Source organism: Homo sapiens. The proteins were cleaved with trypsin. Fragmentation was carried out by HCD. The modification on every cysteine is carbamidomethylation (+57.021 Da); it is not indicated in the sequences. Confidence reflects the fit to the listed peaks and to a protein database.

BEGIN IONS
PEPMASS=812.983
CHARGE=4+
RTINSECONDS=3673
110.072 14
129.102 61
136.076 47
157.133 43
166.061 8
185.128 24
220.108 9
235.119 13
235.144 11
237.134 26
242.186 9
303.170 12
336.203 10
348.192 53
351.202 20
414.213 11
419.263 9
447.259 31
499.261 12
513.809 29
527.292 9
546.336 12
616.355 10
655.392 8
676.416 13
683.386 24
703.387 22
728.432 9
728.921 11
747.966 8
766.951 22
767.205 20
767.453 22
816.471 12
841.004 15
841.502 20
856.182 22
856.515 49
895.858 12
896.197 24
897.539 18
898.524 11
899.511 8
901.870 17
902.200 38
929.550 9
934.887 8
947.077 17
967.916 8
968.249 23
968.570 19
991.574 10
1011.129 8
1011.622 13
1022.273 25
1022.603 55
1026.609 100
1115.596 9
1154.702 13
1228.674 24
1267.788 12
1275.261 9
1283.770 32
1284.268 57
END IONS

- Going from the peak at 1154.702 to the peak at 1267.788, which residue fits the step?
  The interval measures 113.086 and matches leucine or isoleucine (L/I), residue mass 113.084.

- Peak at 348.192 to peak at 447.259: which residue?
  Peak-to-peak difference 99.067; matches valine (V), residue mass 99.068.

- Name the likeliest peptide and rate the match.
  ALYVVHPTSFIKVLWNILKPLISHKFGK [0.99]

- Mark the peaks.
  immonium H 110.072
y1-H2O 129.102
immonium Y 136.076
a2 157.133
b2 185.128
internal HP 235.119
internal VH 237.134
internal IK 242.186
internal VVH 336.203
b3 348.192
y3 351.202
internal LWN 414.213
a4 419.263
b4 447.259
y9(2+) 513.809
b5 546.336
y5 616.355
a6 655.392
internal PLISHK 676.416
b6 683.386
y6 703.387
b13(2+) 728.432
y13(2+) 747.966
y26(4+) 766.951
y26(4+) 13C 767.205
y26(4+) 13C2 767.453
y7 816.471
y14(2+) 841.004
y14(2+) 13C 841.502
y22(3+) 856.182
y22(3+) 13C 856.515
y15(2+) 897.539
y23(3+) 901.870
y23(3+) 13C 902.200
y8 929.550
y24(3+) 934.887
y16(2+) 947.077
y25(3+) 967.916
y25(3+) 13C 968.249
b17(2+) 991.574
y17(2+) 1011.129
y17(2+) 13C 1011.622
y26(3+) 1022.273
y26(3+) 13C 1022.603
y9 1026.609
b10 1115.596
y10 1154.702
b11 1228.674
y11 1267.788
y22-NH3(2+) 1275.261
y22(2+) 1283.770
y22(2+) 13C 1284.268